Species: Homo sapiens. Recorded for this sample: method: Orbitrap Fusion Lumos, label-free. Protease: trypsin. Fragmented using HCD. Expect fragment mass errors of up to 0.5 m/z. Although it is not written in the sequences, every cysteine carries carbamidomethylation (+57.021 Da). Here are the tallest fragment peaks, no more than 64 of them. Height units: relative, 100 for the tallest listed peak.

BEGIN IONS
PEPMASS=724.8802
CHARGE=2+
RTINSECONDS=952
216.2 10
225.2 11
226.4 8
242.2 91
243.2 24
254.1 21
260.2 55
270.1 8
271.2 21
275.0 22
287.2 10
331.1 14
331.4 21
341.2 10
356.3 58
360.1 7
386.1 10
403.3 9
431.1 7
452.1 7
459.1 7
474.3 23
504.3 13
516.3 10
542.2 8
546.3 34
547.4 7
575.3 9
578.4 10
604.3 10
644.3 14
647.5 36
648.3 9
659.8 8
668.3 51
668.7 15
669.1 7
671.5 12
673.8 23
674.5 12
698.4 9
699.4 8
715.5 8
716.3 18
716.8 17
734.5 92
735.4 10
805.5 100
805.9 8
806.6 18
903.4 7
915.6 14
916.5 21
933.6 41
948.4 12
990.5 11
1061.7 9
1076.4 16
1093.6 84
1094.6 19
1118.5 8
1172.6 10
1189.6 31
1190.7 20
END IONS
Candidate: IKNCQASTSQALK
P(correct): 0.99
Other contenders: n/a
Calculated mass: 1447.7453 Da
Error: +0.4 ppm
Explained intensity: 67%
Backbone bonds with an ion: 11 of 12
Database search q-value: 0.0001
Neutral mass: 1447.746 Da
Residues whose order the peaks leave open: L12-K13
Identified fragments: {"225.2": "b2-NH3", "242.2": "b2", "260.2": "y2", "331.4": "y3", "356.3": "b3", "403.3": "y8^2+", "516.3": "b4", "546.3": "y5", "604.3": "y11^2+", "644.3": "b5", "647.5": "y6", "648.3": "y6 isotope", "668.3": "y12^2+", "698.4": "b6-NH3", "715.5": "b6", "734.5": "y7", "735.4": "y7 isotope", "805.5": "y8", "903.4": "b8", "915.6": "y9-H2O", "916.5": "y9-NH3", "933.6": "y9", "990.5": "b9", "1093.6": "y10", "1094.6": "y10 isotope", "1118.5": "b10", "1172.6": "b11-NH3", "1189.6": "b11", "1190.7": "b11 isotope"}